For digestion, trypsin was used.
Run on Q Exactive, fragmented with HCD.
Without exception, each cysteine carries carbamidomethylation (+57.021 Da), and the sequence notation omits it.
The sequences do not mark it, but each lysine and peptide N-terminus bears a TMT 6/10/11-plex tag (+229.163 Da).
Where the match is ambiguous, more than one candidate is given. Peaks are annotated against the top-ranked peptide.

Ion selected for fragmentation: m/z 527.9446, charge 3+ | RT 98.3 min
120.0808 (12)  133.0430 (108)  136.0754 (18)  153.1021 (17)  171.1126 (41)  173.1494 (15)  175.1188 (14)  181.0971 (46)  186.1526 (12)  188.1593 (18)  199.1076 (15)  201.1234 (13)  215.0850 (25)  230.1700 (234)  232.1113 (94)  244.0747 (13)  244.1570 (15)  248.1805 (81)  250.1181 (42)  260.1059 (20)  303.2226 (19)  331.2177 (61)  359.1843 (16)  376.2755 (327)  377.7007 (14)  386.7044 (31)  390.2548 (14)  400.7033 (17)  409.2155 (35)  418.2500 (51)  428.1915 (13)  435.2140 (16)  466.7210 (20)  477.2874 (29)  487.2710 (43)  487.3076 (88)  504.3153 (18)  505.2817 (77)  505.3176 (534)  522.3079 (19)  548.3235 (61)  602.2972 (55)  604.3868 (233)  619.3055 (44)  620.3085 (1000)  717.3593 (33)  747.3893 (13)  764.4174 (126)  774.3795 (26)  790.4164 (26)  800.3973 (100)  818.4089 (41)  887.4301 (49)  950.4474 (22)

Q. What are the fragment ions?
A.
mz,ion
376.2755,y(1) +K
505.3176,y(2) +E
604.3868,y(3) +V
764.4174,y(4) +C
331.2177,b(1) +T
418.2500,b(2) +S
505.2817,b(3) +S
620.3085,b(4) +D
717.3593,b(5) +P
818.4089,b(6) +T
487.3076,y(2)-H2O
244.1570,y(2)-H2O++
747.3893,y(4)-NH3
487.2710,b(3)-H2O
602.2972,b(4)-H2O
800.3973,b(6)-H2O
303.2226,a(1)
390.2548,a(2)
477.2874,a(3)
790.4164,a(6)
171.1126,PT-CO internal
181.0971,PT-H2O internal
199.1076,PT internal
232.1113,CV-CO internal
260.1059,CV internal
133.0430,imm C(cam)
230.1700,tag ion

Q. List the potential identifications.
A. TSSDPTCVEK
Conf.: 99%
Alternatives: -